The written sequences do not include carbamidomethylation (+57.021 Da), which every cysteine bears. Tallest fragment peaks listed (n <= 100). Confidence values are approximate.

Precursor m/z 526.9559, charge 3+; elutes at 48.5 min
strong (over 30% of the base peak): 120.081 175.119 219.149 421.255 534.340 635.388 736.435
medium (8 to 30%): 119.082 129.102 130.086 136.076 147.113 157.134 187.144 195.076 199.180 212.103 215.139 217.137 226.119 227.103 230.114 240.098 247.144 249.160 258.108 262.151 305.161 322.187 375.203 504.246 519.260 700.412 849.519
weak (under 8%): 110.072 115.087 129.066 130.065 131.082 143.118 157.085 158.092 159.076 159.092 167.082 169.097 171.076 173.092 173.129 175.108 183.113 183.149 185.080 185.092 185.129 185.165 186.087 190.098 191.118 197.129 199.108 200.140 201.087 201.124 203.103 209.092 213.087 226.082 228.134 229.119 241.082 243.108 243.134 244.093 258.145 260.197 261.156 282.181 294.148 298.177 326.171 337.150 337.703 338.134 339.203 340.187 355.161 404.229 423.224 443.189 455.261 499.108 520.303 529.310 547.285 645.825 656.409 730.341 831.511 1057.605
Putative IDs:
* FVQEPQ[+0.9840]LTTLVFR (0.95)
Calculated monoisotopic mass: 1577.8453 Da
Matched intensity: 59%
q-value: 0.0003
What each peak is:
120.081: immonium F
219.149: a2
421.255: y3
635.388: y5
534.340: y4
736.435: y6
175.119: y1
247.144: b2
227.103: int. EP
322.187: y2
258.108: int. QE
230.114: int. QE-CO
305.161: y2-NH3
504.246: b4
215.139: int. LT
375.203: b3
187.144: int. LT-CO
849.519: y7
240.098: int. QE-H2O
228.134: int. VQ
197.129: int. LT-H2O
730.341: b6
199.108: int. EP-CO
158.092: y1-NH3
337.150: int. QEP-H2O
203.103: int. TT
185.092: int. TT-H2O
831.511: y7-H2O
340.187: int. PQ[+0.9840]L
355.161: int. QEP
529.310: y9-H2O^2
200.140: int. VQ-CO
175.108: int. TT-CO
209.092: int. EP-H2O
243.134: int. Q[+0.9840]L
404.229: y3-NH3
1057.605: y9-H2O

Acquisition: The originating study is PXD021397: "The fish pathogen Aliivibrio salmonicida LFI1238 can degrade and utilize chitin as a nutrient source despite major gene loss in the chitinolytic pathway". The analysed material came from Aliivibrio salmonicida LFI1238. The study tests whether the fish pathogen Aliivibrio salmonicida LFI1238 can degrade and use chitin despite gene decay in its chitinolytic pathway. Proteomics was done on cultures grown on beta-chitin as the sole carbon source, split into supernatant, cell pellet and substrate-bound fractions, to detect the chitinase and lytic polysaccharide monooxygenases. Sample conditions: strain: LFI1238; medium: minimal medium with 1% beta-chitin as sole carbon source; time: mid-exponential phase. The enzyme used for digestion was trypsin. The mass spectrometer used was Q Exactive, with HCD as the fragmentation method.